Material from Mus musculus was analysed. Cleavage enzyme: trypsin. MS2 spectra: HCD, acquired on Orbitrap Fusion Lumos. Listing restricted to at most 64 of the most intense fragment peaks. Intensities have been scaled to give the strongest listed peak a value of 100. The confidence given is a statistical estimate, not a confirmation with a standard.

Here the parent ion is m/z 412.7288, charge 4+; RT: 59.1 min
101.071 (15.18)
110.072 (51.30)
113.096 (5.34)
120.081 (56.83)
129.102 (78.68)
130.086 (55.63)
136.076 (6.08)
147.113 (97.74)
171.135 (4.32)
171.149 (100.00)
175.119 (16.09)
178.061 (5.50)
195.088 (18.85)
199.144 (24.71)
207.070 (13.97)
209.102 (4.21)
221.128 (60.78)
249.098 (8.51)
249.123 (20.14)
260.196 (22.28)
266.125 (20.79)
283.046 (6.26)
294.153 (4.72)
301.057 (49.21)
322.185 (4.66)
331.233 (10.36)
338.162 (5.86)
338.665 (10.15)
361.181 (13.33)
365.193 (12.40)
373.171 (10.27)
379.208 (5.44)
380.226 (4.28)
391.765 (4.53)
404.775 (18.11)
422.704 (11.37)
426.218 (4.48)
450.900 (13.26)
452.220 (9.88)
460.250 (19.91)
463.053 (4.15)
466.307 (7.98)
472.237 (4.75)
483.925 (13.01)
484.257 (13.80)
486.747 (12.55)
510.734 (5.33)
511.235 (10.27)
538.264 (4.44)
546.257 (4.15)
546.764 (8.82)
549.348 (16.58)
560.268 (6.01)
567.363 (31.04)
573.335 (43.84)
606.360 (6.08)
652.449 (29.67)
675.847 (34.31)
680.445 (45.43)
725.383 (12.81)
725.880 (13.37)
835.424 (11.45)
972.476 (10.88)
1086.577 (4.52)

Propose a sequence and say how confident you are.
VVVGHALHNDFQALK
Conf.: 99%
Could also be: none in contention

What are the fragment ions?
imm Q = 101.071, imm H = 110.072, imm F = 120.081, y1-H2O = 129.102, y1-NH3 = 130.086, y1 = 147.113, a2 = 171.149, int(GH) = 195.088, b2 = 199.144, int(HA) = 209.102, y2 = 260.196, int(GHA) = 266.125, int(VGH) = 294.153, int(HAL) = 322.185, y3 = 331.233, int(LHN) = 365.193, int(GHAL) = 379.208, y12^3 = 450.900, int(FQAL) = 460.250, y13^3 = 483.925, y13^3+i = 484.257, y8^2 = 486.747, y5 = 606.360, y12^2 = 675.847, y13^2 = 725.383, y13^2+i = 725.880, y7 = 835.424, y8 = 972.476

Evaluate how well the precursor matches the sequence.
Against the calculated m/z of 412.7296, the error is -1.9 ppm.

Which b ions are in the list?
b2.

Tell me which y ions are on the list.
y1, y2, y3, y5, y7, y8, y12 and y13.